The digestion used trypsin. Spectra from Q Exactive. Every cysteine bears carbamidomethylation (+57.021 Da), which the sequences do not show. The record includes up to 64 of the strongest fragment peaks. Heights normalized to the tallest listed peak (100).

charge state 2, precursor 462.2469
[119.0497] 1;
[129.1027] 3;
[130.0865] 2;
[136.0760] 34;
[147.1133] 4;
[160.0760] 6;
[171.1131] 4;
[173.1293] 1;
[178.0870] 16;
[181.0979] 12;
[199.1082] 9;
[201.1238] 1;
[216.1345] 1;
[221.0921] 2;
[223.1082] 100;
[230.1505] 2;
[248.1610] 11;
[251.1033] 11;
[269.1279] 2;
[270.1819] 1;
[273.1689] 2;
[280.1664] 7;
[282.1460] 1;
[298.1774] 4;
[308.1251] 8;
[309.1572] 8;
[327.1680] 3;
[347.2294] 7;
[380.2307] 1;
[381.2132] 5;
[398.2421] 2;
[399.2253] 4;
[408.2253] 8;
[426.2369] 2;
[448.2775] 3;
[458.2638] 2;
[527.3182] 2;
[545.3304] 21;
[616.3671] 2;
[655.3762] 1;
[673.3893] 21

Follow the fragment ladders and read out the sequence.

The precursor has m/z 462.2469 and charge 2+, which gives a neutral mass of 922.479 Da.

y ladder (C-terminus first), start = water + proton (19.018):
y1 147.1133: +128.0955 = K
y2 248.1610: +101.0477 = T
y3 347.2294: +99.0684 = V
y4 448.2775: +101.0481 = T
y5 545.3304: +97.0529 = P
y6 616.3671: +71.0367 = A
y7 673.3893: +57.0222 = G
MH+ exceeds the last y ion by 250.10, corresponding to a gap that fits S + Y (order open)

b series, read from the N-terminus, starting from a proton (1.007):
b2 251.1033: +250.0960 = a gap that fits S + Y (order open)
b3 308.1251: +57.0218 = G

Combined: [250.0960]GAPTVTK. These steps give only the mass of each gap.

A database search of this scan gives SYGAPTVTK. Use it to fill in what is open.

- SY: calculated 250.095, observed 250.0960
Its calculated mass is 922.476 Da, and the precursor gives 922.479.

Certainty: very high
Annotated peaks: 129.1027 [y1-H2O], 130.0865 [y1-NH3], 136.0760 [imm Y], 147.1133 [y1], 171.1131 [int PT-CO], 173.1293 [int TV-CO], 181.0979 [int PT-H2O], 199.1082 [int PT], 201.1238 [int TV], 221.0921 [int YG], 223.1082 [a2], 230.1505 [y2-H2O], 248.1610 [y2], 251.1033 [b2], 273.1689 [y5^2+], 280.1664 [int PTV-H2O], 298.1774 [int PTV], 308.1251 [b3], 327.1680 [int GAPT], 347.2294 [y3], 399.2253 [int PTVT], 448.2775 [y4], 527.3182 [y5-H2O], 545.3304 [y5], 616.3671 [y6], 655.3762 [y7-H2O], 673.3893 [y7]